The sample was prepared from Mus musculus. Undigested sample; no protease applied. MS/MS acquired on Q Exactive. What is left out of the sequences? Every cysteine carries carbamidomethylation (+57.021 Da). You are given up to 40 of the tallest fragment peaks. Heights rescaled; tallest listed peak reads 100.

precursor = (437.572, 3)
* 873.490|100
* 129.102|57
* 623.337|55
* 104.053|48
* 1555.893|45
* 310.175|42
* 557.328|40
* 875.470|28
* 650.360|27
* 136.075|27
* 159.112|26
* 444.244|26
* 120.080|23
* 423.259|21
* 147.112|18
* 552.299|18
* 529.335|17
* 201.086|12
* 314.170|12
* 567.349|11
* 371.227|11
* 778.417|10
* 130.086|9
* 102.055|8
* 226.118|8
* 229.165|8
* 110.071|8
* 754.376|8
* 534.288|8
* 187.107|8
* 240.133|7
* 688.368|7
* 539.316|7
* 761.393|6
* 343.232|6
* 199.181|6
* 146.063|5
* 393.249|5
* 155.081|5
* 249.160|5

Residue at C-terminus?
It is lysine (K).

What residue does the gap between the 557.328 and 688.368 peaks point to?
The gap comes to 131.040. The residue that fits is methionine (M), residue mass 131.040.

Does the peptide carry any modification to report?
No modifications to list.

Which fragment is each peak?
| m/z | ion |
|---|---|
| 102.055 | E immonium |
| 104.053 | M immonium |
| 129.102 | y(1)-H2O |
| 130.086 | y(1)-NH3 |
| 136.075 | Y immonium |
| 147.112 | y(1) |
| 159.112 | a(2) |
| 187.107 | b(2) |
| 201.086 | int. AE |
| 310.175 | y(2) |
| 314.170 | int. AEI |
| 371.227 | int. KEI |
| 423.259 | y(3) |
| 444.244 | b(4) |
| 529.335 | a(5) |
| 534.288 | y(4)-H2O |
| 539.316 | b(5)-H2O |
| 552.299 | y(4) |
| 557.328 | b(5) |
| 623.337 | y(5) |
| 688.368 | b(6) |
| 754.376 | y(6) |

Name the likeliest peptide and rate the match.
SVKEIMAEIYK, probability 0.99

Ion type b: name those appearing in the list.
b2, b4, b5 and b6.